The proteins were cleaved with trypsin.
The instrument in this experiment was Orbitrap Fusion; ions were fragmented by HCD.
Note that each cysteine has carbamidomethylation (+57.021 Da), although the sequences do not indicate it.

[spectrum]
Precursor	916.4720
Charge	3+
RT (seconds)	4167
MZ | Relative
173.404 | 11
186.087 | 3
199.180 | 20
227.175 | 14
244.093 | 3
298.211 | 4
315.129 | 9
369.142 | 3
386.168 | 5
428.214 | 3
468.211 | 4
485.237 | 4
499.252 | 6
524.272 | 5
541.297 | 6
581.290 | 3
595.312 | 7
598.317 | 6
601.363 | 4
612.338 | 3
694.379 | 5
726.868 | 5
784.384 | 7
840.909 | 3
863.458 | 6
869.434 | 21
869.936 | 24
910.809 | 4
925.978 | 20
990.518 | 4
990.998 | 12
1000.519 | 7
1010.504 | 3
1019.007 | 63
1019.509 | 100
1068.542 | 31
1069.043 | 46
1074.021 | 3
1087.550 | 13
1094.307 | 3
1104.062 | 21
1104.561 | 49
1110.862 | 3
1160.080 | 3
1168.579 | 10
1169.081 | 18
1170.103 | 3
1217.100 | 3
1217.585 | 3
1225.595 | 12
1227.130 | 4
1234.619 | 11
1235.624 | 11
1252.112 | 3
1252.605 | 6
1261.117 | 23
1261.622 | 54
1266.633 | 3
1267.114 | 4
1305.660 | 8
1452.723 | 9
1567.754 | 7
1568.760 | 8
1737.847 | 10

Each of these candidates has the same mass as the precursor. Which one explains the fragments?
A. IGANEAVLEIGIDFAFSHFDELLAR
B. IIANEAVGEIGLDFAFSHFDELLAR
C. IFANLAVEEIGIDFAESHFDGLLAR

B, IIANEAVGEIGLDFAFSHFDELLAR.

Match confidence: very high
Fragment ions: 1019.509 = y(18) 2+ iso1; 1019.007 = y(18) 2+; 1261.622 = y(23) 2+ iso1; 1104.561 = y(20) 2+ iso1; 1069.043 = y(19) 2+ iso1; 1068.542 = y(19) 2+; 869.936 = y(15) 2+ iso1; 1261.117 = y(23) 2+; 1104.062 = y(20) 2+; 869.434 = y(15) 2+; 925.978 = y(16) 2+; 199.180 = a(2); 1169.081 = y(21) 2+ iso1; 227.175 = b(2); 1087.550 = y(9); 1225.595 = y(22) 2+; 1235.624 = y(10) iso1; 1234.619 = y(10); 1737.847 = y(15); 1168.579 = y(21) 2+; 1452.723 = y(12); 315.129 = int. ANE; 1568.760 = y(13) iso1; 1305.660 = y(11); 1567.754 = y(13); 1000.519 = y(8); 595.312 = b(6)-NH3; 784.384 = y(13) 2+; 541.297 = b(5); 1252.605 = y(23)-NH3 2+; 863.458 = y(7); 386.168 = int. ANEA; 726.868 = y(12) 2+; 524.272 = b(5)-NH3; 694.379 = b(7)-NH3; 601.363 = y(5); 910.809 = precursor-NH3 3+; 298.211 = b(3); 840.909 = y(14) 2+; 428.214 = int. IANE; 1010.504 = y(18)-NH3 2+; 1252.112 = y(23)-H2O 2+; 1217.100 = y(22)-NH3 2+; 1160.080 = y(21)-NH3 2+; 612.338 = b(6); 186.087 = int. AN; 1074.021 = b(20) 2+; 244.093 = int. NE; 1217.585 = y(10)-NH3